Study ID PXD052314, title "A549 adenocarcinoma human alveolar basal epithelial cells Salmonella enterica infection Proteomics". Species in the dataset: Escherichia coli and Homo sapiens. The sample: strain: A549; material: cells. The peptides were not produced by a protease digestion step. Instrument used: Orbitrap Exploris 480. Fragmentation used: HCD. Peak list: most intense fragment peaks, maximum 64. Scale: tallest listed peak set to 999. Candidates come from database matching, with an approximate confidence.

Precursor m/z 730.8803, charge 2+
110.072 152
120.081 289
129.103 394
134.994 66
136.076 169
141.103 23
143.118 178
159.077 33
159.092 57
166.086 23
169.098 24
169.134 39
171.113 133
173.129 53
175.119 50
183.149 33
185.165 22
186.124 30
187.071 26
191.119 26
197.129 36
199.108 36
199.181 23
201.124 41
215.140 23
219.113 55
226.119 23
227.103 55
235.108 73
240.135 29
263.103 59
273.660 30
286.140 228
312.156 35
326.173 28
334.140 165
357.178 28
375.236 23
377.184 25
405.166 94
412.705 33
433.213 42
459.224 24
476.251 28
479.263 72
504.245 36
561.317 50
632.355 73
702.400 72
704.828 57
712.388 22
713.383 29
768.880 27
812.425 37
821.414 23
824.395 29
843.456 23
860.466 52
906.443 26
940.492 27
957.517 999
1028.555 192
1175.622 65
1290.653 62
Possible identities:
1) VADFAPEVAWVTR, 99%
Modified residues: none
Formula: C68H101N17O19
Intensity explained: 67%
Backbone bonds with an ion: 9 of 12
Protein's organism: Homo sapiens
Neutral mass: 1459.746 Da
Assigned peaks:
110.072 152 none
120.081 289 imm. F
129.103 394 none
134.994 66 none
136.076 169 none
141.103 23 AP-CO internal
143.118 178 a2
159.077 33 AD-CO internal
159.092 57 imm. W
166.086 23 none
169.098 24 AP internal
169.134 39 none
171.113 133 b2
173.129 53 VT-CO internal
175.119 50 y1
183.149 33 none
185.165 22 none
186.124 30 none
187.071 26 AD internal
191.119 26 FA-CO internal
197.129 36 none
199.108 36 PE-CO internal
199.181 23 none
201.124 41 VT internal
215.140 23 none
219.113 55 FA internal
226.119 23 none
227.103 55 PE internal
235.108 73 DF-CO internal
240.135 29 none
263.103 59 DF internal
273.660 30 none
286.140 228 b3
312.156 35 none
326.173 28 PEV internal
334.140 165 ADF internal
357.178 28 none
375.236 23 y3
377.184 25 none
405.166 94 none
412.705 33 none
433.213 42 b4
459.224 24 none
476.251 28 a5
479.263 72 y8²⁺
504.245 36 b5
561.317 50 y4
632.355 73 y5
702.400 72 none
704.828 57 none
712.388 22 none
713.383 29 none
768.880 27 none
812.425 37 none
821.414 23 none
824.395 29 none
843.456 23 none
860.466 52 y7
906.443 26 none
940.492 27 y8-NH3
957.517 999 y8
1028.555 192 y9
1175.622 65 y10
1290.653 62 y11